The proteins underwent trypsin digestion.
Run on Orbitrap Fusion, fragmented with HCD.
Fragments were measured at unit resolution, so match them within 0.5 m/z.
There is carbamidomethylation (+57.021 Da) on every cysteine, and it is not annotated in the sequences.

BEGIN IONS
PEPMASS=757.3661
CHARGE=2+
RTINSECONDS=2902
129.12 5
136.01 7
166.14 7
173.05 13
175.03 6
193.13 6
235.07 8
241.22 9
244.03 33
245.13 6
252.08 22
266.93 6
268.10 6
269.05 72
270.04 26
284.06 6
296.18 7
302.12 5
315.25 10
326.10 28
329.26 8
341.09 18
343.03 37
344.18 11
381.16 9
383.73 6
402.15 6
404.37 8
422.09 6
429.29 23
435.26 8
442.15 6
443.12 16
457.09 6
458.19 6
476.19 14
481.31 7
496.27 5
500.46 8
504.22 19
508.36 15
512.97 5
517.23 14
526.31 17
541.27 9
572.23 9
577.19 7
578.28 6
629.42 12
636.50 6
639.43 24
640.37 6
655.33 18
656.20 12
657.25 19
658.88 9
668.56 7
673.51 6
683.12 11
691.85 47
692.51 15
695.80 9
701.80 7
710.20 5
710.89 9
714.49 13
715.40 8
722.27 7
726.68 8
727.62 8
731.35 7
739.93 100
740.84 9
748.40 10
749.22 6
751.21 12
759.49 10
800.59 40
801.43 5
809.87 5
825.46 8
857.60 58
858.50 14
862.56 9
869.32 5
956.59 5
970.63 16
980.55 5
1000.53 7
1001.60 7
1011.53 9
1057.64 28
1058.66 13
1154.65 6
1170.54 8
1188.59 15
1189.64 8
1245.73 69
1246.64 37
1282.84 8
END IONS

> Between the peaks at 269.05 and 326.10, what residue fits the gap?
The step is 57.05; glycine (G) has residue mass 57.02 and matches it.

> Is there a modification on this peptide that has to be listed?
No, none to report.

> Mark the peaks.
{"y1": 175.03, "y4": 404.37, "y5": 517.23, "y8": 800.59, "y9": 857.60, "y10": 970.63, "y11": 1057.64, "y12": 1188.59, "y13": 1245.73, "y14 2+": 691.85, "b2": 269.05, "b3": 326.10, "b4": 457.09, "b6": 657.25, "b7": 714.49, "y3-H2O": 315.25, "y5-NH3": 500.46, "y12-H2O": 1170.54, "b5-H2O": 526.31, "b6-H2O": 639.43, "a2": 241.22, "a6": 629.42, "a4 or y9 2+": 429.29, "prec-H2O 2+": 748.40, "b6-H2O M+1": 640.37, "y8 M+1": 801.43, "y9 M+1": 858.50, "y11 M+1": 1058.66, "y12 M+1": 1189.64, "y13 M+1": 1246.64}

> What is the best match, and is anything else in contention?
MHGMSLGPADLAASR
Posterior probability: 0.99

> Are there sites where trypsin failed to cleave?
None present.

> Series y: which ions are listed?
y1, y4, y5, y8, y9, y10, y11, y12, y13 and y14.

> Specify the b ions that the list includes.
b2, b3, b4, b6 and b7.